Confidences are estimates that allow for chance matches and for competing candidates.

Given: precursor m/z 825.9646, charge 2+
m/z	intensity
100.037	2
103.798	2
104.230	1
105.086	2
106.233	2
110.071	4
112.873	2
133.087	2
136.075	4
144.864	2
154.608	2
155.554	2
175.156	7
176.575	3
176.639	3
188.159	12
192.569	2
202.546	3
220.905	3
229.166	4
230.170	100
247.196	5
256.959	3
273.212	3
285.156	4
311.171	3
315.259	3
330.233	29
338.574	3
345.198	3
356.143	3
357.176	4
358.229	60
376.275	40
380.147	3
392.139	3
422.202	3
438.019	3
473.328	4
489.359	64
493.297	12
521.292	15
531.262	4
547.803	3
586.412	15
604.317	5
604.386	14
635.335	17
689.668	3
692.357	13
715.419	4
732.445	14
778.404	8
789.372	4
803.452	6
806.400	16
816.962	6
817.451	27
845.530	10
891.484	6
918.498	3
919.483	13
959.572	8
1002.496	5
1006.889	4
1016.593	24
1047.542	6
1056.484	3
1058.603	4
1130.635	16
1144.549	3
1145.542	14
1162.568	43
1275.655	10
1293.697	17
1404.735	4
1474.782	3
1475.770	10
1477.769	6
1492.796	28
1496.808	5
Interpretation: (tmt)-QYNGNLQDLK(tmt) - 99%
Modifications: a TMT 6/10/11-plex tag on the N-terminus and a TMT 6/10/11-plex tag on K10
Monoisotopic mass: 1649.9143 Da
Error: +0.2 ppm
Intensity explained: 74%
From protein: Cold shock domain-containing protein E1 (Csde1, Q91W50)
Residues: 55-64
Specificity: one end was not made by the enzyme
Peak identities: 136.075 [Y immonium]; 230.170 [cleaved tag]; 285.156 [internal GNL]; 330.233 [a1]; 357.176 [internal LQD]; 358.229 [b1]; 376.275 [y1]; 489.359 [y2]; 493.297 [a2]; 521.292 [b2]; 604.386 [y3]; 635.335 [b3]; 692.357 [b4]; 715.419 [y4-NH3]; 732.445 [y4]; 778.404 [a5]; 789.372 [b5-NH3]; 806.400 [b5]; 816.962 [prec-H2O²⁺]; 817.451 [prec-NH3²⁺]; 845.530 [y5]; 891.484 [a6]; 919.483 [b6]; 959.572 [y6]; 1016.593 [y7]; 1047.542 [b7]; 1130.635 [y8]; 1144.549 [b8-H2O]; 1145.542 [b8-NH3]; 1162.568 [b8]; 1275.655 [b9]; 1293.697 [y9]

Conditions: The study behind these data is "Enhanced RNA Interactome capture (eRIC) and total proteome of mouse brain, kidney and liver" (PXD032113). The sample analysed here came from Mus musculus. The sample was digested using trypsin. The measurements were made on Orbitrap Fusion Lumos.